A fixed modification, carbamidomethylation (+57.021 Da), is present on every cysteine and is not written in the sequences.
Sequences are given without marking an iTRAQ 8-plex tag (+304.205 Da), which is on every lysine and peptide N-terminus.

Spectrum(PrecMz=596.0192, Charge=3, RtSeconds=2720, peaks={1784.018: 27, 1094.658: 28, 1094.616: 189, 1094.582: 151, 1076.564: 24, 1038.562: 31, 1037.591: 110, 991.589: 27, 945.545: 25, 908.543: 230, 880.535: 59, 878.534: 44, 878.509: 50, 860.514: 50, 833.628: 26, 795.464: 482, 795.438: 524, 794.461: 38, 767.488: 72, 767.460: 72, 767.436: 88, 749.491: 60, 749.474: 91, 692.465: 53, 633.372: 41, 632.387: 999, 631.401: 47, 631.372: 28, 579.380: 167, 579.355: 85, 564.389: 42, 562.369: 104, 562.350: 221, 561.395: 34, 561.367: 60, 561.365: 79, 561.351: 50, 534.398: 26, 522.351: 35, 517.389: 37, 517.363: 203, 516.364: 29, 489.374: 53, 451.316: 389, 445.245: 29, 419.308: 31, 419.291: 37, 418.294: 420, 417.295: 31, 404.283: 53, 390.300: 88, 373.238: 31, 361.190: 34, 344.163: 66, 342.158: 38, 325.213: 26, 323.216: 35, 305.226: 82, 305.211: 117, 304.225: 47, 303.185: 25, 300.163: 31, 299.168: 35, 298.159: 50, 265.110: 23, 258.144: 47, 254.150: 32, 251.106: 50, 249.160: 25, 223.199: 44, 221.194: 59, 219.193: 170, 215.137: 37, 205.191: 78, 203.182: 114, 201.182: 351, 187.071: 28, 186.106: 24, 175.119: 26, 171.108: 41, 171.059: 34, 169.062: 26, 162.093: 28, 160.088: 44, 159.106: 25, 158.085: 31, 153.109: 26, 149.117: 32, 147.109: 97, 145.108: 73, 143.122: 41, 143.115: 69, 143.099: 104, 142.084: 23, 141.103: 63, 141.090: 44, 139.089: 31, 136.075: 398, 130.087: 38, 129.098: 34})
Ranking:
#1 LVDYLEGIQK | secure
Modified residues: only the fixed ones
Molecular formula: C68[13C]14H136N18[15N]2O23
Calculated mass: 1785.0498 Da
Intensity explained: 49%
Bonds covered: 9 of 9
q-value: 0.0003
Measured neutral mass: 1785.036 Da
Explained peaks: 136.075 imm Y | 169.062 internal-EG-H2O | 187.071 internal-EG | 390.300 a1 | 418.294 b1 | 451.316 y1 | 489.374 a2 | 517.363 b2 | 561.367 y2-H2O | 562.350 y2-NH3 | 579.380 y2 | 632.387 b3 | 692.465 y3 | 749.474 y4 | 767.460 a4 | 795.464 b4 | 860.514 y5-H2O | 878.534 y5 | 908.543 b5 | 991.589 y6 | 1037.591 b6 | 1094.616 b7

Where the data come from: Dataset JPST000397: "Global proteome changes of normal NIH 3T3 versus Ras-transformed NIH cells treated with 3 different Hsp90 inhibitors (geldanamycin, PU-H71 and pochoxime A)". The sample derives from Mus musculus. Sample conditions: material: cultured fibroblast cells; time: 24 h treatment; medium: DMEM with 10% fetal bovine serum; mixed in run: normal NIH-3T3 and Ras-transformed NIH-3T3 cells treated with vehicle (DMSO), geldanamycin, PU-H71 or pochoxime A. The protein sample was treated with trypsin for digestion. The instrument in this experiment was TripleTOF 5600.